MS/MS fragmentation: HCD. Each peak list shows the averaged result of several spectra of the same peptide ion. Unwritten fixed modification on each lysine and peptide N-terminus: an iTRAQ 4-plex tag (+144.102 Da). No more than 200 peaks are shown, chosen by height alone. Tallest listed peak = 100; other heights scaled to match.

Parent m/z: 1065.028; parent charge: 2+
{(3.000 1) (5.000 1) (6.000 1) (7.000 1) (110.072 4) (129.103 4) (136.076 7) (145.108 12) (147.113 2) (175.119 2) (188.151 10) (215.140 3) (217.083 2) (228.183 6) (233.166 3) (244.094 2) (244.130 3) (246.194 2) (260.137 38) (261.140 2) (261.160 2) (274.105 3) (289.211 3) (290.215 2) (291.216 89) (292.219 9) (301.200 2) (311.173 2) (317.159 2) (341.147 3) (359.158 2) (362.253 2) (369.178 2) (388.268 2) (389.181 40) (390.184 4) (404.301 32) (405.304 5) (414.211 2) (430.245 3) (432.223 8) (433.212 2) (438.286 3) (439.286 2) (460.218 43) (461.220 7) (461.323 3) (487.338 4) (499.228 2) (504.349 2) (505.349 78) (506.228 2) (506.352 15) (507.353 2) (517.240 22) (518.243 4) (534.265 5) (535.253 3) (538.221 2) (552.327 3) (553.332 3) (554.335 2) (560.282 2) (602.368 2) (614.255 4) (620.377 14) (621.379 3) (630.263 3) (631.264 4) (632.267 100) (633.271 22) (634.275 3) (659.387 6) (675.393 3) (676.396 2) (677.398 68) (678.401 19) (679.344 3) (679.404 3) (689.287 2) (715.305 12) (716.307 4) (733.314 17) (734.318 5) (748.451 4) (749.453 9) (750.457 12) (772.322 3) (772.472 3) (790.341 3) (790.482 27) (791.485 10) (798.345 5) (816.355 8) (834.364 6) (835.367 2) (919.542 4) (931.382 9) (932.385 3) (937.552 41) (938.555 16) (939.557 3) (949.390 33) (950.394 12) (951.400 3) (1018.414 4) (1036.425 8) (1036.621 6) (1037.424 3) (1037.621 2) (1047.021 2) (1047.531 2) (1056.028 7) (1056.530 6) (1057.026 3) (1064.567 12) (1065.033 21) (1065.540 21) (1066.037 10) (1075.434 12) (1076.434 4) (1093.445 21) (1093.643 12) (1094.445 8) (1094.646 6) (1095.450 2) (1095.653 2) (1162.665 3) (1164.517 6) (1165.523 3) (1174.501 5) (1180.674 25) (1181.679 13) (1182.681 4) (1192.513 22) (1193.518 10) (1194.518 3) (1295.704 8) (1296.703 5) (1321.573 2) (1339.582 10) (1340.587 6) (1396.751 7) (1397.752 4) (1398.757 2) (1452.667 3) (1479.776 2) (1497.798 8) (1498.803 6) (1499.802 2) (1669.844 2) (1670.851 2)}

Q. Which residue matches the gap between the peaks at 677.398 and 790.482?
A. The spacing of 113.084 matches leucine or isoleucine (L/I), whose residue mass is 113.084.

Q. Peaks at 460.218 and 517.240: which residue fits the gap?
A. Gap: 57.022 | Match: glycine (G) | Residue mass: 57.021

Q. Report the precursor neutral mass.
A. It is 2128.041 Da, since (m/z − 1.00728) × 2 gives that value.

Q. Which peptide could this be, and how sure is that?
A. DEAGDTTDSGVFIGDTLK
Reliability: 99%
Could also be: n/a

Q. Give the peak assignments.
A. 291.216 [y1], 404.301 [y2], 505.349 [y3], 620.377 [y4], 677.398 [y5], 790.482 [y6], 937.552 [y7], 1036.621 [y8], 1093.643 [y9], 1180.674 [y10], 1295.704 [y11], 1396.751 [y12], 1497.798 [y13], 1669.844 [y15], 260.137 [b1], 389.181 [b2], 460.218 [b3], 517.240 [b4], 632.267 [b5], 733.314 [b6], 834.364 [b7], 949.390 [b8], 1036.425 [b9], 1093.445 [b10], 1192.513 [b11], 1339.582 [b12], 1452.667 [b13], 487.338 [y3-H2O], 602.368 [y4-H2O], 659.387 [y5-H2O], 772.472 [y6-H2O], 919.542 [y7-H2O], 1162.665 [y10-H2O], 1479.776 [y13-H2O], 499.228 [b4-H2O], 614.255 [b5-H2O], 715.305 [b6-H2O], 816.355 [b7-H2O], 931.382 [b8-H2O], 1018.414 [b9-H2O], 1075.434 [b10-H2O], 1174.501 [b11-H2O], 1321.573 [b12-H2O], 432.223 [a3], 1164.517 [a11], 1056.028 [p-H2O++], 1065.033 [p++], 215.140 [int TL], 217.083 [int DT], 233.166 [int FI-CO], 244.094 [int AGD], 244.130 [int SGV], 261.160 [int FI], 274.105 [int GDT], 359.158 [int DSGV], 433.212 [int FIGD], 145.108 [whole tag], 261.140 [b1 13C], 292.219 [y1 13C], 390.184 [b2 13C], 405.304 [y2 13C], 461.220 [b3 13C], 506.352 [y3 13C], 507.353 [y3 13C2], 518.243 [b4 13C], 621.379 [y4 13C], 633.271 [b5 13C], 634.275 [b5 13C2], 678.401 [y5 13C], 679.404 [y5 13C2], 716.307 [b6-H2O 13C], 734.318 [b6 13C], 791.485 [y6 13C], 835.367 [b7 13C], 932.385 [b8-H2O 13C], 938.555 [y7 13C], 939.557 [y7 13C2], 950.394 [b8 13C], 951.400 [b8 13C2], 1037.424 [b9 13C], 1037.621 [y8 13C], 1056.530 [p-H2O++ 13C], 1057.026 [p-H2O++ 13C2], 1065.540 [p++ 13C], 1066.037 [p++ 13C2], 1076.434 [b10-H2O 13C], 1094.445 [b10 13C], 1094.646 [y9 13C], 1095.450 [b10 13C2], 1095.653 [y9 13C2], 1165.523 [a11 13C], 1181.679 [y10 13C], 1182.681 [y10 13C2], 1193.518 [b11 13C], 1194.518 [b11 13C2], 1296.703 [y11 13C], 1340.587 [b12 13C], 1397.752 [y12 13C], 1398.757 [y12 13C2], 1498.803 [y13 13C], 1499.802 [y13 13C2], 1670.851 [y15 13C]

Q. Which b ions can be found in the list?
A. b1, b2, b3, b4, b5, b6, b7, b8, b9, b10, b11, b12 and b13.

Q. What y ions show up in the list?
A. y1, y2, y3, y4, y5, y6, y7, y8, y9, y10, y11, y12, y13 and y15.

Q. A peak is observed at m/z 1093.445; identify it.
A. m/z 1093.445: b10, the first 10 residues (DEAGDTTDSG), charge 1+.